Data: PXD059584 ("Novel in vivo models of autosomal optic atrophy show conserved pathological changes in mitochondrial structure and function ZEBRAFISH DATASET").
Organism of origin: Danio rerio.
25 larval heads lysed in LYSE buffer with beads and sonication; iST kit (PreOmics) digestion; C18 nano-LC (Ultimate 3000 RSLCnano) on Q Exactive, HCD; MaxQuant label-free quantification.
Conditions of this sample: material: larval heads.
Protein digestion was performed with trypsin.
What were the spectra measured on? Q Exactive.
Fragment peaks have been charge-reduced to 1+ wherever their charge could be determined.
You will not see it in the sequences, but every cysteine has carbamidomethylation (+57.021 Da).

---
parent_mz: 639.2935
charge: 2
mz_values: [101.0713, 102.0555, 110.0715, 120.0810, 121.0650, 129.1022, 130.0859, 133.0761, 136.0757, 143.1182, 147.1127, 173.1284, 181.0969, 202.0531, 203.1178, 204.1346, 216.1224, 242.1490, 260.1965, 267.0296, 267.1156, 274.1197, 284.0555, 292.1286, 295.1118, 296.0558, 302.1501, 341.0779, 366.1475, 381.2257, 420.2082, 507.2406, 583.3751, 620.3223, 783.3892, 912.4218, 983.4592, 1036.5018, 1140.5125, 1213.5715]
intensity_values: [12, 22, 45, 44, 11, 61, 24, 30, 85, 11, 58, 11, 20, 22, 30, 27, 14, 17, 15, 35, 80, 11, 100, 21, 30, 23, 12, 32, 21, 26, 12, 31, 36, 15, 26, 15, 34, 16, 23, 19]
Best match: M(ox)FAEYLSSEGK [probable, 90%]
Monoisotopic mass: 1276.5646 Da
Mass error: +6.2 ppm
Cleavages seen: 8 of 10
Observed mass: 1276.572 Da
Ions assigned:
imm(E) 102.0555
imm(F) 120.0810
y1-18 129.1022
y1-17 130.0859
imm(Y) 136.0757
y1 147.1127
y2 204.1346
a2 267.1156
b2 295.1118
y6-17(2+) 302.1501
b3 366.1475
y4 420.2082
y5 507.2406
y6 620.3223
y7 783.3892
y8 912.4218
y9 983.4592